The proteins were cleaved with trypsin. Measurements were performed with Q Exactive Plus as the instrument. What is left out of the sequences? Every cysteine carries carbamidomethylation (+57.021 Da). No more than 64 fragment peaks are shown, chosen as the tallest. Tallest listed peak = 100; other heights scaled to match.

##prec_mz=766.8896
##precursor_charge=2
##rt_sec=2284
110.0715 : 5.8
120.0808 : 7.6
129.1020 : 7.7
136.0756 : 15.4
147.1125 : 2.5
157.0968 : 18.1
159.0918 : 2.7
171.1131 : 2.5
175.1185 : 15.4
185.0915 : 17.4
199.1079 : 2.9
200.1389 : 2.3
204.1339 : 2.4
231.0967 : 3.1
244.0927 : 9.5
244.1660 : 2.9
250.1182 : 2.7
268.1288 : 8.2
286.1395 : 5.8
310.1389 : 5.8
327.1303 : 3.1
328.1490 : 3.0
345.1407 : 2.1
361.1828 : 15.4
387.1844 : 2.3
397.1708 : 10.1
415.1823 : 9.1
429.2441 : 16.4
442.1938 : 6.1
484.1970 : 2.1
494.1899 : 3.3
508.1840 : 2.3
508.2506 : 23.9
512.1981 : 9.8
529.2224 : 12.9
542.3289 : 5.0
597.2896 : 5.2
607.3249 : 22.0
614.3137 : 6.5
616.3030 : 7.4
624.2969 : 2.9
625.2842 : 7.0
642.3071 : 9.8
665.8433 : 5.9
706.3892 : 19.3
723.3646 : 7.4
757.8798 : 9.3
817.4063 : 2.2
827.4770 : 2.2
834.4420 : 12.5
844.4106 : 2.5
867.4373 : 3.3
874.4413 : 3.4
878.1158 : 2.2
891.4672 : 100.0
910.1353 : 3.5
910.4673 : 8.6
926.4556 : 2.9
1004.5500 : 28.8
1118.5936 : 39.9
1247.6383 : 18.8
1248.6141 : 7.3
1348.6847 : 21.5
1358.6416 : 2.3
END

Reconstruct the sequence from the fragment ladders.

With a charge of 2+, the precursor at m/z 766.8896 amounts to 1531.765 Da as a neutral molecule.

Starting from water plus a proton (19.018), the y series reads from the C-terminus:
y1 175.1185: +156.1007 = R
y ion 361.1828: +186.0643 = a gap (could be W, or A + D, or E + G, in either order)
y ion 508.2506: +147.0678 = F
y ion 607.3249: +99.0743 = V
y ion 706.3892: +99.0643 = V
y ion 834.4420: +128.0528 = Q
y ion 891.4672: +57.0252 = G
y ion 1004.5500: +113.0828 = L/I
y ion 1118.5936: +114.0436 = N
y ion 1247.6383: +129.0447 = E
y ion 1348.6847: +101.0464 = T
Going from the last y ion to the whole peptide (MH+): 184.09 = a gap (could be P + S, in either order)

b series read N-terminus first; origin at a proton (1.007):
b2 185.0915: +184.0842 = a gap (could be P + S, in either order)
b3 286.1395: +101.0480 = T
b4 415.1823: +129.0428 = E
b5 529.2224: +114.0401 = N
b6 642.3071: +113.0847 = L/I
b ion 926.4556: +284.1485 = a gap (could be Q + R, in either order)

Partial sequence: (184.0842 Da)TENLGQVVF(186.0643 Da)R. Mass does not tell L from I, so L stands for either.

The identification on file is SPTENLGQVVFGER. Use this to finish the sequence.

184.0842: SP, 184.085 by calculation
186.0643: GE, 186.064 by calculation
Total: 1531.763 Da calculated, 1531.765 Da from the precursor.

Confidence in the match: 0.99
Explained peaks:
891.47  y8
1118.59  y10
1004.55  y9
508.25  y4
607.32  y5
1348.68  y12
706.39  y6
1247.64  y11
157.10  a2
185.09  b2
175.12  y1
361.18  y3
529.22  b5
834.44  y7
397.17  b4-H2O
642.31  b6
512.20  b5-NH3
244.09  internal EN
757.88  precursor-H2O(2+)
415.18  b4
268.13  b3-H2O
120.08  imm. F
723.36  y13(2+)
625.28  b6-NH3
614.31  a6
442.19  internal PTEN
665.84  y12-H2O(2+)
286.14  b3
310.14  internal PTE-H2O
874.44  y8-NH3
327.13  internal TEN-H2O
231.10  internal TE
328.15  internal PTE
199.11  internal PT
624.30  b6-H2O
926.46  b9
171.11  internal LG
387.18  a4
345.14  internal TEN